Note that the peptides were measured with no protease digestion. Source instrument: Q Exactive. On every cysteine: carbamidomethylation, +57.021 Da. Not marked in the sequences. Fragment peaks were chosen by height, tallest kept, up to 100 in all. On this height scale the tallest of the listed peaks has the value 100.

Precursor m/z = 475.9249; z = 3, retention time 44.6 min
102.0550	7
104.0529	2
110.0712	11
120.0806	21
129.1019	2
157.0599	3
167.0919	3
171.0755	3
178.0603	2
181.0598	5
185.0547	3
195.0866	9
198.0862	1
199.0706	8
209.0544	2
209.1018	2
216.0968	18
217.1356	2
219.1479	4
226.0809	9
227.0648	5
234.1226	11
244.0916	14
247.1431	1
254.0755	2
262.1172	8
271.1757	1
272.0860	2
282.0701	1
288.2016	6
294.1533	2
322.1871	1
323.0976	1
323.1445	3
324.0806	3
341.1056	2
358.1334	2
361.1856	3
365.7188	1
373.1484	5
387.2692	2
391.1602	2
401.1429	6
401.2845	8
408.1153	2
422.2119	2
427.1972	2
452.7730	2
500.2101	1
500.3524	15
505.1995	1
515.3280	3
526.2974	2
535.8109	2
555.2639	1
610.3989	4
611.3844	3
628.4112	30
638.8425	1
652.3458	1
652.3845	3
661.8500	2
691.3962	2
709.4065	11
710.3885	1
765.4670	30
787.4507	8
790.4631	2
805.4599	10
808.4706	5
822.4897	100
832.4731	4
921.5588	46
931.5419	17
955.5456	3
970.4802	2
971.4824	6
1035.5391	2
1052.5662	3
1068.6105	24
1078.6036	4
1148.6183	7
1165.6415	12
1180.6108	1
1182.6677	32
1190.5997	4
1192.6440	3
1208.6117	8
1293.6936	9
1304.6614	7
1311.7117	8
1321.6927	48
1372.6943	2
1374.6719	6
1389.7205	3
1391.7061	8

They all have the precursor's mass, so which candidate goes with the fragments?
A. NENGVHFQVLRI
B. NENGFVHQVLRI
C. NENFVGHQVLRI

Answer: C

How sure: almost certain
Labelled peaks: 822.4897 y7+, 921.5588 y8+, 1182.6677 y10+, 628.4112 y5+, 765.4670 y6+, 120.0806 imm. F, 216.0968 a2+, 500.3524 y4+, 244.0916 b2+, 1165.6415 y10-NH3+, 110.0712 imm. H, 234.1226 int NF-CO, 805.4599 y7-NH3+, 195.0866 int GH, 226.0809 b2-H2O+, 1293.6936 y11-H2O+, 262.1172 int NF, 401.2845 y3+, 1311.7117 y11+, 102.0550 imm. E, 288.2016 y2+, 227.0648 b2-NH3+, 219.1479 int FV-CO, 611.3844 y5-NH3+, 361.1856 int NFV, 323.1445 int GHQ, 167.0919 int GH-CO, 391.1602 b7-NH3++, 526.2974 y9-NH3++, 422.2119 int VGHQ, 358.1334 b3+, 452.7730 y8-NH3++, 341.1056 b3-NH3+, 294.1533 int VGH, 271.1757 y2-NH3+, 247.1431 int FV, 505.1995 b4+